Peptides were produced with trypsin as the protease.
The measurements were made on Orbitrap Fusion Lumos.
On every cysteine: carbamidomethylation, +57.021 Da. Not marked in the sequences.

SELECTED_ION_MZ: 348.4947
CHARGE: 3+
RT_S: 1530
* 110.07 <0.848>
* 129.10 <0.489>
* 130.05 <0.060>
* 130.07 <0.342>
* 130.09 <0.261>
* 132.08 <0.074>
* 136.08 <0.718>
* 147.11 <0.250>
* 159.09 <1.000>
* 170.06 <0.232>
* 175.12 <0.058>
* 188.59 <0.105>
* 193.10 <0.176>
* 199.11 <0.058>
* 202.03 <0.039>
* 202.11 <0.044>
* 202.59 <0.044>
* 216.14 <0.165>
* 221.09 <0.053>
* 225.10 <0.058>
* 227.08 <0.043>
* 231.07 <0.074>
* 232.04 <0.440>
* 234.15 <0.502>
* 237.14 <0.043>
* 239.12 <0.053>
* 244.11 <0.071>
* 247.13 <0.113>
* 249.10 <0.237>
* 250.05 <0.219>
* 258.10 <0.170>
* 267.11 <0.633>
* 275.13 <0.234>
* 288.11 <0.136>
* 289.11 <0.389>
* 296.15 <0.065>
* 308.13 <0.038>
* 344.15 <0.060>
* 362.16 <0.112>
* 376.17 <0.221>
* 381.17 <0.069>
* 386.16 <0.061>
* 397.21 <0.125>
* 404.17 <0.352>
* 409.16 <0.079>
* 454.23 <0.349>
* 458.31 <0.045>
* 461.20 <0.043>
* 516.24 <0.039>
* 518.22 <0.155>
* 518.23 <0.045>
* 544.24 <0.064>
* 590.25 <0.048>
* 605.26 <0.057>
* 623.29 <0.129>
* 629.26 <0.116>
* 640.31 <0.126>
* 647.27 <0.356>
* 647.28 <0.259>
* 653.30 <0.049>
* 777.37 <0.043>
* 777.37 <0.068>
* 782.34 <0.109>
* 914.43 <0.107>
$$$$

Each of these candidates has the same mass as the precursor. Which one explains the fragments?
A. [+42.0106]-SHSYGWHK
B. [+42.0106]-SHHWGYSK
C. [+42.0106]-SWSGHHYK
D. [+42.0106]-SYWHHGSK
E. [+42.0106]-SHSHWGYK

B, peptide [+42.0106]-SHHWGYSK. The matched b and y ions number 5 for A, 14 for B, 3 for C, 4 for D and 5 for E.

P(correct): 0.99
Labelled peaks: 147.11 [y1], 234.15 [y2], 397.21 [y3], 199.11 [y3^2+], 454.23 [y4], 640.31 [y5], 777.37 [y6], 914.43 [y7], 130.05 [b1], 267.11 [b2], 404.17 [b3], 202.59 [b3^2+], 590.25 [b4], 647.27 [b5], 129.10 [y1-H2O], 130.09 [y1-NH3], 216.14 [y2-H2O], 623.29 [y5-NH3], 249.10 [b2-H2O], 386.16 [b3-H2O], 629.26 [b5-H2O], 239.12 [a2], 376.17 [a3], 193.10 [internal-GY-CO], 221.09 [internal-GY], 244.11 [internal-WG], 247.13 [internal-HH-CO], 275.13 [internal-HH], 308.13 [internal-GYS], 381.17 [internal-HWG], 518.23 [internal-HHWG], 544.24 [internal-HWGY], 110.07 [immonium H], 136.08 [immonium Y], 159.09 [immonium W]